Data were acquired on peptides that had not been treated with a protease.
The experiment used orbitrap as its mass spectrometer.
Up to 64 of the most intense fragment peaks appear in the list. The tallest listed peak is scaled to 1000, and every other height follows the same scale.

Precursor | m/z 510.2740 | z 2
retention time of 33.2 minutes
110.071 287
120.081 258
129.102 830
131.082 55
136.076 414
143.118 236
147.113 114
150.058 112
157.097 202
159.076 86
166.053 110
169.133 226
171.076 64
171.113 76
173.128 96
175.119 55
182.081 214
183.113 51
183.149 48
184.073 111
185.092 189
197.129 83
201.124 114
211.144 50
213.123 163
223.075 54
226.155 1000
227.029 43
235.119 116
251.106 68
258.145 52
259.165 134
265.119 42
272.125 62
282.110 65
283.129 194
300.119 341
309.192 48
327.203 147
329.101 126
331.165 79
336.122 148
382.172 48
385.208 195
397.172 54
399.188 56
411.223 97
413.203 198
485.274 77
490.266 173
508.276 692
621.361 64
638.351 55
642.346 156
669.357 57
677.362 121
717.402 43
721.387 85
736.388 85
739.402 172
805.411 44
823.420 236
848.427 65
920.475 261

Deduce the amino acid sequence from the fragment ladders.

The uncharged mass of the precursor at m/z 510.2740 (2+) is 1018.533 Da.

In the y series, reading runs from the C-terminus and begins at water plus a proton (19.018):
y1 182.081: +163.063 = Y
y2 283.129: +101.048 = T
y3 411.223: +128.094 = K
y4 508.276: +97.053 = P
y5 621.361: +113.085 = L/I
y6 736.388: +115.027 = D
y7 823.420: +87.032 = S
y8 920.475: +97.055 = P
From the end of the y ladder to the whole peptide (MH+): 99.07 = V

In the b series, reading runs from the N-terminus and begins at a proton (1.007):
b2 197.129: +196.122 = maybe P + V; order not shown
b4 399.188: +202.059 = maybe A + M, or C + V, or D + S; order not shown

This spectrum was matched to VPSDIPKTY, which has a computed mass of 1018.534 Da. The steps do not tell L from I, so the letters chosen there are not shown by the ladders.

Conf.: 99%
Ion assignments:
y1+: 182.081
y2+: 283.129
y3+: 411.223
y4+: 508.276
y5+: 621.361
y6+: 736.388
y7+: 823.420
y8+: 920.475
b2+: 197.129
b4+: 399.188
y2-H2O+: 265.119
y4-H2O+: 490.266
y7-H2O+: 805.411
a2+: 169.133
int PSD-H2O: 282.110
int PSD: 300.119
int PKT-H2O: 309.192
int PKT: 327.203
int PSDI: 413.203
int PSDIPK: 638.351
imm(Y): 136.076